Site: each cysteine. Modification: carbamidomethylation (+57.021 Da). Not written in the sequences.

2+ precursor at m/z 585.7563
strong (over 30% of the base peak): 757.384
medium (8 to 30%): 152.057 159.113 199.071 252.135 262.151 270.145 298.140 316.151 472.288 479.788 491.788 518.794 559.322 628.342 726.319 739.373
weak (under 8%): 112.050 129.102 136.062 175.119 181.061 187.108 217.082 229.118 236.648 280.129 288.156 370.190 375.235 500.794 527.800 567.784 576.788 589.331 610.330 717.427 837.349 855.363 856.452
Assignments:
| m/z | ion |
|---|---|
| 159.113 | internal-SV-CO |
| 175.119 | y1 |
| 187.108 | internal-SV |
| 199.071 | b2-H2O |
| 217.082 | b2 |
| 229.118 | internal-VE |
| 262.151 | y2 |
| 288.156 | a3 |
| 298.140 | b3-H2O |
| 316.151 | b3 |
| 375.235 | y3 |
| 472.288 | y4 |
| 559.322 | y5 |
| 628.342 | y6-H3PO4 |
| 726.319 | y6 |
| 757.384 | y7-H3PO4 |
| 837.349 | y7-H2O |
| 855.363 | y7 |
| 856.452 | y8-H3PO4 |
Sequence: [+42.0106]-SSVES[+79.9663]SPISR (confidence 65%); else [+42.0106]-SSVESS[+79.9663]PISR (confidence 35%)
Too few site-determining ions to place the modification firmly.

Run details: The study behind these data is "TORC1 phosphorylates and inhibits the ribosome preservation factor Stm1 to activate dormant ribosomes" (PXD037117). Species listed for the study: Saccharomyces cerevisiae and Homo sapiens. Conditions of this sample: extract: phosphopeptides (Fe(III)-IMAC enrichment). The measurements were made on Orbitrap Fusion Lumos.